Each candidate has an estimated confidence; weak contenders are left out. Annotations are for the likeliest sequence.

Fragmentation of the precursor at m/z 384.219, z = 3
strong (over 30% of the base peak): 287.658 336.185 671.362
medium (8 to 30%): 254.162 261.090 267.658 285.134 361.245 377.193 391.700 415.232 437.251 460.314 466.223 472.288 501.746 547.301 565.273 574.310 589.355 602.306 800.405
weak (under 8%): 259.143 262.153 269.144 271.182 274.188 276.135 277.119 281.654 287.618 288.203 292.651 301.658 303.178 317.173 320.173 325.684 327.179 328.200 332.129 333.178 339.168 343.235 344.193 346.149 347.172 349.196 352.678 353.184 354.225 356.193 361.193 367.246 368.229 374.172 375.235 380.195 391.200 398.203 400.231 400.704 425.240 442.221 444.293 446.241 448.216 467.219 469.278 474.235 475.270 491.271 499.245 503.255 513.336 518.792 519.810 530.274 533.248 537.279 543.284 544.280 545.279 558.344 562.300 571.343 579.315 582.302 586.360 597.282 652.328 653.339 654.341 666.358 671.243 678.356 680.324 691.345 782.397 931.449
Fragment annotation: 281.65: b5++ | 343.24: y3-H2O | 344.19: b3 | 361.25: y3 | 398.20: b4-NH3 | 415.23: b4 | 460.31: y4 | 545.28: b5-NH3 | 562.30: b5 | 571.34: y5-H2O | 589.36: y5 | 691.35: b6
Proposed peptide: SKQAFEVLTK
Probability correct: 0.90
Matched intensity: 11%; Protein: Large ribosomal subunit protein uL4 (rplD, Q1D774); Protein's organism: Myxococcus xanthus; Observed mass: 1149.635 Da

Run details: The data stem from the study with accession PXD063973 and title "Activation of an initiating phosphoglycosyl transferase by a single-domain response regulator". Organism: Myxococcus xanthus DK 1622. Sample details: strain: DK1622 background; material: cells. The sample was digested using trypsin. Fragmentation: HCD; instrument: Orbitrap Exploris 480.